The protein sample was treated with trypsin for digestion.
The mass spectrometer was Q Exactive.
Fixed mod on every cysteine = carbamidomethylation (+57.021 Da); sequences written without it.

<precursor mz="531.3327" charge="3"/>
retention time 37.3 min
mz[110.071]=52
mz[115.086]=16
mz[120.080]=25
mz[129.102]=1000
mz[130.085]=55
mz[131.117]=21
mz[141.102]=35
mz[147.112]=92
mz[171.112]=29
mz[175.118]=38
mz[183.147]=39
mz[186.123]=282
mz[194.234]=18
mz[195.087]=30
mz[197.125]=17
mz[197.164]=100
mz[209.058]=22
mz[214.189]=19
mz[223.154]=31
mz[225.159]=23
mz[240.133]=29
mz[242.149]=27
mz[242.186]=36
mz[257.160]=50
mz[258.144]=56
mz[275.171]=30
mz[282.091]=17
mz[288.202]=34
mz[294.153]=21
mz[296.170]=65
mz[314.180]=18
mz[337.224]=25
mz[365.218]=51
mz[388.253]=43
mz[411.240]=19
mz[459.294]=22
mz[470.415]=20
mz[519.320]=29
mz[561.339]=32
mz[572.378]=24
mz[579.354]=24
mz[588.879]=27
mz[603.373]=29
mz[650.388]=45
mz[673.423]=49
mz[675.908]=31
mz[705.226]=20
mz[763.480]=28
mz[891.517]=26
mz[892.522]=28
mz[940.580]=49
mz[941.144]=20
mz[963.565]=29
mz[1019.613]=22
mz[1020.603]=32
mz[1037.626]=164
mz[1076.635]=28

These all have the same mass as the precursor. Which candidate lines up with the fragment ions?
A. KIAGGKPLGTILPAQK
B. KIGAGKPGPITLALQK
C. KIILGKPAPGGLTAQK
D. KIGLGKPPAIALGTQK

B, that is, KIGAGKPGPITLALQK.

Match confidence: 99%
Marked peaks:
y1: 147.11
y2: 275.17
y3: 388.25
y4: 459.29
y5: 572.38
y6: 673.42
y9: 940.58
y10: 1037.63
y10++: 519.32
y14++: 675.91
b2: 242.19
b11: 1020.60
y1-H2O: 129.10
y1-NH3: 130.09
y2-H2O: 257.16
y2-NH3: 258.14
y10-H2O: 1019.61
y12-NH3++: 603.37
b2-NH3: 225.16
b3-H2O++: 141.10
a2: 214.19
int. IGA: 242.15
int. GAGK: 314.18
int. PGPI: 365.22